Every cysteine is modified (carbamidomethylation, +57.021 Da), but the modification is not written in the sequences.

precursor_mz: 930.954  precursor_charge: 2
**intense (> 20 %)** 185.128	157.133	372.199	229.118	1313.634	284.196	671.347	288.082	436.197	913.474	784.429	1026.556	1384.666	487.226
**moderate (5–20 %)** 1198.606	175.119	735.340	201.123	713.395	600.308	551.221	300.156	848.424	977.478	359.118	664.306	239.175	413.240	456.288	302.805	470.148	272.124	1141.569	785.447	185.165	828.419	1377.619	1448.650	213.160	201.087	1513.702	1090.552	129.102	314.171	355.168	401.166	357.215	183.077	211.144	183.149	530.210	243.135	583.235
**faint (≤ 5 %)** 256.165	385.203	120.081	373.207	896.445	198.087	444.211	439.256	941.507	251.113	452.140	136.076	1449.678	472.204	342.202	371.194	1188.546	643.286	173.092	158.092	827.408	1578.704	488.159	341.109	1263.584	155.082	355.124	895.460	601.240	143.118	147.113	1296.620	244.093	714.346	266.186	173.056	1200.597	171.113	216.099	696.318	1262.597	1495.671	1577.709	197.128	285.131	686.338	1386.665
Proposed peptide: ALVEAN[+0.9840]GDIELAIDNM[+15.9949]R (strong, 95%)
Formula: C77H129N21O30S
Monoisotopic mass: 1859.8935 Da
Intensity explained: 65%
Cleavages seen: 13 of 16
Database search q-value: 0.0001
Source protein: Elongation factor Ts (tsf, B4F2D2)
Measured neutral mass: 1859.893 Da
Explained peaks: {"157.133": "a2", "158.092": "y1-NH3", "175.119": "y1", "185.128": "b2", "244.093": "int(AN[+0.9840]G)", "266.186": "b3-H2O", "284.196": "b3", "288.082": "int(N[+0.9840]GD)", "300.156": "int(VEA)", "314.171": "int(ELA)", "342.202": "int(LVE)", "359.118": "int(AN[+0.9840]GD)", "372.199": "y3-CH4SO", "401.166": "int(N[+0.9840]GDI)", "413.240": "b4", "436.197": "y3", "487.226": "y4-CH4SO", "551.221": "y4", "600.308": "y5-CH4SO", "664.306": "y5", "671.347": "y6-CH4SO", "735.340": "y6", "784.429": "y7-CH4SO", "848.424": "y7", "913.474": "y8-CH4SO", "977.478": "y8", "1026.556": "y9-CH4SO", "1090.552": "y9", "1188.546": "y10-NH3", "1198.606": "y11-CH4SO", "1262.597": "y11", "1313.634": "y12-CH4SO", "1377.619": "y12", "1384.666": "y13-CH4SO", "1448.650": "y13", "1513.702": "y14-CH4SO", "1577.709": "y14", "1578.704": "y14 M+1"}

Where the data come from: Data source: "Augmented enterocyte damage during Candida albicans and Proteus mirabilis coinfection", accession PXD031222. Organisms in this study: Candida albicans and Proteus mirabilis HI4320. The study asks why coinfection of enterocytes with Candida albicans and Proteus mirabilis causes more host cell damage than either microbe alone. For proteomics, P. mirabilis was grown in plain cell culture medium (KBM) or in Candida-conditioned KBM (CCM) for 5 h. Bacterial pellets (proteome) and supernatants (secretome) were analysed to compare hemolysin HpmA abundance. Recorded for this sample: strain: HI4320; medium: KBM cell culture medium; treatment: none (unconditioned medium); time: 5 h. Digestion enzyme: trypsin. The instrument used was Q Exactive HF.